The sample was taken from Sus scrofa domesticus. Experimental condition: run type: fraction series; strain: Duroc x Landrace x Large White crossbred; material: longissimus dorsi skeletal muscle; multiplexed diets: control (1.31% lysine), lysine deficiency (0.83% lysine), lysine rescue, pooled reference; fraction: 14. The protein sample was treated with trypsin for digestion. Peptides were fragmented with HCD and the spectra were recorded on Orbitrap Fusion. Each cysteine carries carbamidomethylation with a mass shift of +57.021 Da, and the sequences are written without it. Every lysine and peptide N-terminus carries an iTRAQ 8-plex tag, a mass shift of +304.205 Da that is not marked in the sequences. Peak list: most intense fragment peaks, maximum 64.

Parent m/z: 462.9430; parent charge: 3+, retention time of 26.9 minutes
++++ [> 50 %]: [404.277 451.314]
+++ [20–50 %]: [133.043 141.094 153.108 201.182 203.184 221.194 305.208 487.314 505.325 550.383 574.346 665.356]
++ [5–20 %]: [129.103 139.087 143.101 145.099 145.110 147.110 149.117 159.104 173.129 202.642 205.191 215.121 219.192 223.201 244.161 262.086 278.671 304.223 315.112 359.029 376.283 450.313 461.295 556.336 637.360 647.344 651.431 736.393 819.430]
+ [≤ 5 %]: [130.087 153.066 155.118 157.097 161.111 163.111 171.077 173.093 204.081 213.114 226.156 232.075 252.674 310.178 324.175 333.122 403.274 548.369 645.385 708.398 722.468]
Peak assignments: 451.314 (y1) | 550.383 (y2) | 651.431 (y3) | 722.468 (y4) | 404.277 (b1) | 505.325 (b2) | 665.356 (b3) | 736.393 (b4) | 487.314 (b2-H2O) | 647.344 (b3-H2O) | 819.430 (b5-H2O) | 376.283 (a1) | 637.360 (a3) | 708.398 (a4) | 173.093 (internal-AT) | 204.081 (internal-CA-CO) | 232.075 (internal-CA) | 262.086 (internal-TC) | 315.112 (internal-TCA-H2O) | 333.122 (internal-TCA) | 133.043 (immonium C(cam)) | 305.208 (cleaved tag)
Leading candidate: VTCATVK
Confidence in the match: confident, 99%
Mods: only the fixed ones
Elemental formula: C46[13C]14H107N15[15N]2O17S
Mass error: -6.5 ppm
Share of listed intensity explained: 52%
Neutral mass: 1385.807 Da
Cleavage: one end was not made by the enzyme
Stretches of unproven order: none